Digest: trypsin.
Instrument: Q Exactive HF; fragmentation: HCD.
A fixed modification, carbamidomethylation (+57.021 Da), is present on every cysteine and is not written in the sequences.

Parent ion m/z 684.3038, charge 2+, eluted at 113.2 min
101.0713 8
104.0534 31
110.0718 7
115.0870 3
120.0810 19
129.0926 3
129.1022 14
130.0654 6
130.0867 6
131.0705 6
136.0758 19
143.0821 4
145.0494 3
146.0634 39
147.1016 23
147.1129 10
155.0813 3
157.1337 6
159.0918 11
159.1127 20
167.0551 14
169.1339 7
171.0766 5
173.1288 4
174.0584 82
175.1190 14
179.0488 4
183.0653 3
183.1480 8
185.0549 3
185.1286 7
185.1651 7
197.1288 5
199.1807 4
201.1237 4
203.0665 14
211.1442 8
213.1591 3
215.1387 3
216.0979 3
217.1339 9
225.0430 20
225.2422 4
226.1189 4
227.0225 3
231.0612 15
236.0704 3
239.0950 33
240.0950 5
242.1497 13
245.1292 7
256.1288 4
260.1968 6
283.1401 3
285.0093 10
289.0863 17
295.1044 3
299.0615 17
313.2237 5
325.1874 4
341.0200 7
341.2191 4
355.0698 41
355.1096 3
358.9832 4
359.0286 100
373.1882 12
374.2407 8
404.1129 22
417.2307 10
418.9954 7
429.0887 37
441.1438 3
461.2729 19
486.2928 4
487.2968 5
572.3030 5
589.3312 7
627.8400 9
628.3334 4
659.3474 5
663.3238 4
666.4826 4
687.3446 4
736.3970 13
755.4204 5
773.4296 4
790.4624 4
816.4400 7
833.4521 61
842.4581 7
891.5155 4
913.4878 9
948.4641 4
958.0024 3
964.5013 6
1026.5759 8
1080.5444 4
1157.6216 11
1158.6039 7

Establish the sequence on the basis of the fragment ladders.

Precursor at m/z 684.3038 and 2+, hence neutral mass 1366.593 Da.

For the y series, read from the C-terminus and start from water plus a proton (19.018):
y1 147.1129: +128.0951 = K
y2 260.1968: +113.0839 = L/I
y? 374.2407: +114.0439 = maybe N, or G + G
y? 461.2729: +87.0322 = S
y? 589.3312: +128.0583 = Q
y? 736.3970: +147.0658 = F
y? 833.4521: +97.0551 = P
y? 964.5013: +131.0492 = M
End of the y ladder to MH+: 403.10 = a stretch of undetermined residues

The b-ion series, read from the N-terminus, with a start of 1.007 (one proton):
b1 174.0584: +173.0511 = M with the terminal +42.01
b2 289.0863: +115.0279 = D
b3 404.1129: +115.0266 = D

Sequence with mass gaps: (ac)-MDDMPFQS[gap 114.0439]LK. I and L are not distinguished.

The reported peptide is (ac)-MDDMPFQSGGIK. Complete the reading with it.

114.0439 = GG (calculated 114.043)
Whole peptide: calculated 1366.590 Da, measured 1366.593.

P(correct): 0.99
Peak identities:
- 147.1129: y1
- 260.1968: y2
- 374.2407: y4
- 461.2729: y5
- 589.3312: y6
- 736.3970: y7
- 833.4521: y8
- 417.2307: y8^2
- 964.5013: y9
- 174.0584: b1
- 289.0863: b2
- 404.1129: b3
- 129.1022: y1-H2O
- 130.0867: y1-NH3
- 572.3030: y6-NH3
- 146.0634: a1
- 373.1882: int PFQ
- 101.0713: imm Q
- 104.0534: imm M
- 120.0810: imm F